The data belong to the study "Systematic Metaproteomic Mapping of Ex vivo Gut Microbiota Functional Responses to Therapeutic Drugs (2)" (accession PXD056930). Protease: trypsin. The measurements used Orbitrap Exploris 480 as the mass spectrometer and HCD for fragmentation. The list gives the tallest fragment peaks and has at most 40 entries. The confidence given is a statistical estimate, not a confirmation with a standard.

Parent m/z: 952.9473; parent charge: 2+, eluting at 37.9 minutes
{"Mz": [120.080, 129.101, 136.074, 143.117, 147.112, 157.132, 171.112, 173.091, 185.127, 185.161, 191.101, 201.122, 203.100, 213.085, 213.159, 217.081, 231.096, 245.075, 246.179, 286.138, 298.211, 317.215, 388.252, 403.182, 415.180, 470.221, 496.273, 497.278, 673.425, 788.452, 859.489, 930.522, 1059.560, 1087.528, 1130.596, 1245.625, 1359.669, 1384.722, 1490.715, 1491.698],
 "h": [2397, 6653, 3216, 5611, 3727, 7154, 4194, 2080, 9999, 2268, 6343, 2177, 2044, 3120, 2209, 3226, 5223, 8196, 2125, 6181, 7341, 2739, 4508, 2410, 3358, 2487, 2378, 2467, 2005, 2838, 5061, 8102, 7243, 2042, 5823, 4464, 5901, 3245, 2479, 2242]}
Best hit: GIDEMNDAEAADATIAAVK 99%
Monoisotopic mass: 1903.8833 Da
Precursor error: -1.7 ppm
Backbone bonds with an ion: 15 of 18
Stretches of unproven order: G1-I2, A13-I15
Peak annotations:
- y1-H2O, 129.101
- a2, 143.117
- y1, 147.112
- IA-CO internal, 157.132
- b2, 171.112
- AT internal, 173.091
- IA internal, 185.127
- DE-CO internal, 217.081
- DE internal, 245.075
- y2, 246.179
- b3, 286.138
- y3, 317.215
- y4, 388.252
- b4, 415.180
- y7, 673.425
- y8, 788.452
- y9, 859.489
- y10, 930.522
- y11, 1059.560
- y12, 1130.596
- y13, 1245.625
- y14, 1359.669
- y15, 1490.715